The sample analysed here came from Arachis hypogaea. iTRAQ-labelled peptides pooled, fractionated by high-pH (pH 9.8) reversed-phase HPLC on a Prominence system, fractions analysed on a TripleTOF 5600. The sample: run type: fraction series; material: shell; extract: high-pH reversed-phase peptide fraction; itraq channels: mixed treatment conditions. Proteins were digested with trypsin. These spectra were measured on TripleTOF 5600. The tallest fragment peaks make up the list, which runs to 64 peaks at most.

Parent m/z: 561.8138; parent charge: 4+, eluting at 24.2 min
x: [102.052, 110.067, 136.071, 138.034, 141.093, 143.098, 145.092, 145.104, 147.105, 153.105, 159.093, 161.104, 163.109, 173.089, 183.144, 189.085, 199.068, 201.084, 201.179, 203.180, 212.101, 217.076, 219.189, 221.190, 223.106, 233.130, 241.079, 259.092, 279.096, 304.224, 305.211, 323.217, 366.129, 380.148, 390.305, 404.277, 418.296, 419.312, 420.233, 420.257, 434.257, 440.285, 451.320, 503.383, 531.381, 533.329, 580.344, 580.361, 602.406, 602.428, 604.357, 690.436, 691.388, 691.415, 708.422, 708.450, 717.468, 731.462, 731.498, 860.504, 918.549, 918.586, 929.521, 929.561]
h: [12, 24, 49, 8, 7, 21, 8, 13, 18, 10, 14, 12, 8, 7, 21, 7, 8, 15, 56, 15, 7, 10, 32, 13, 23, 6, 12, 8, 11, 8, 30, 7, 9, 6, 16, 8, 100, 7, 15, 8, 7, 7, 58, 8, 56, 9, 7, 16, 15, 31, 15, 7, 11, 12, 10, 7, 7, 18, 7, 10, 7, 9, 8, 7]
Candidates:
1) [iTRAQ8plex]-LIAEESYDTPIQEK[iTRAQ8plex] 99%
Modified residues: an iTRAQ 8-plex tag on the N-terminus and an iTRAQ 8-plex tag on K14 | Calculated mass: 2243.2147 Da | Precursor mass error: +5.1 ppm | Explained intensity: 39% | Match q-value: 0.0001 | Protein match: Protein SGT1 homolog (Ahy_B05g073887, A0A444YXB6) | Residues: 116-129 | Order taken from the database: S6-T9, P10-I11
Annotated peaks: 451.320 y1, 580.361 y2, 708.422 y3, 918.549 y5, 418.296 b1, 531.381 b2, 602.428 b3, 731.462 b4, 860.504 b5, 691.388 y3-NH3, 929.521 b6-H2O, 390.305 a1, 503.383 a2, 366.129 int SYD, 380.148 int ESY, 305.211 cleaved tag